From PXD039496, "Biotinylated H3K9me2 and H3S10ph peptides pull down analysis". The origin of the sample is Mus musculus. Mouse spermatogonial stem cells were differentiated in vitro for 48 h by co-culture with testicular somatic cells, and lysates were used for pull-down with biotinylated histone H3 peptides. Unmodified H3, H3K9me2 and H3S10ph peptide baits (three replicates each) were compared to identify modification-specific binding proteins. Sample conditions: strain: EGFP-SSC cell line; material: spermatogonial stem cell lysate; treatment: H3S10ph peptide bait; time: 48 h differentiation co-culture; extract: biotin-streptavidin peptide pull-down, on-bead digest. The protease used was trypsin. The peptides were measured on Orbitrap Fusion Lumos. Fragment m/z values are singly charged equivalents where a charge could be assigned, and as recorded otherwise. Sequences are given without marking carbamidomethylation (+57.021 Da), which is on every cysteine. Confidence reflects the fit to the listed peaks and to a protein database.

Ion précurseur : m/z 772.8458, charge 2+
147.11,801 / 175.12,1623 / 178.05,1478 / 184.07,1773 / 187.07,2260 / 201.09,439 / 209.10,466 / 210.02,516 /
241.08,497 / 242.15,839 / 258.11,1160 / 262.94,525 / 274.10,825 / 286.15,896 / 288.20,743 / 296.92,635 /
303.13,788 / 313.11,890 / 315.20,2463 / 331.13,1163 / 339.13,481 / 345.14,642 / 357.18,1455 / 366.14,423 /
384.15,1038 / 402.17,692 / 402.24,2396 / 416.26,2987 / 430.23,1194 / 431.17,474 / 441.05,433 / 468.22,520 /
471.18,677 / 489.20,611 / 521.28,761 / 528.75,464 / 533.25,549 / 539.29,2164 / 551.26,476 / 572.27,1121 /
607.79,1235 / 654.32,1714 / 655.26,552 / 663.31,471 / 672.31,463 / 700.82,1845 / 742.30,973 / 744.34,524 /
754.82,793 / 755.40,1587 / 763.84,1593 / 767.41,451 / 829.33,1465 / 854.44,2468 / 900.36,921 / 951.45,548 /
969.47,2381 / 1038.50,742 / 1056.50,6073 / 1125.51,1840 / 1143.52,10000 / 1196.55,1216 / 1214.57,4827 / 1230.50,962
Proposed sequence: GSGEASSDSIDHSPAK (confidence 99%)
Elemental formula: C61H97N19O28 | Theoretical neutral mass: 1543.6750 Da | Precursor mass error: +1.3 ppm | Explained intensity: 72% | Cleavages seen: 14 of 15 | From protein: Histone-lysine N-methyltransferase SUV39H2 (Suv39h2, Q9EQQ0) | Position in protein: 443-458 | Neutral mass: 1543.677 Da | Residues whose order the peaks leave open: P14-A15
Matched peaks: 147.11: y1, 184.07: b3-H2O, 187.07: int(GE), 201.09: int(EA), 258.11: int(GEA), 274.10: int(SGE), 303.13: a4, 313.11: b4-H2O, 315.20: y3, 331.13: b4, 345.14: int(SGEA), 384.15: b5-H2O, 402.24: y4, 471.18: b6-H2O, 489.20: b6, 521.28: y5-H2O, 528.75: y10++, 539.29: y5, 572.27: y11++, 607.79: y12++, 654.32: y6, 655.26: b14-H2O++, 663.31: y13-H2O++, 672.31: y13++, 700.82: y14++, 744.34: y15++, 763.84: prec-H2O++, 767.41: y7, 854.44: y8, 951.45: y9-H2O, 969.47: y9, 1056.50: y10, 1125.51: y11-H2O, 1143.52: y11, 1196.55: y12-H2O, 1214.57: y12, 1230.50: b13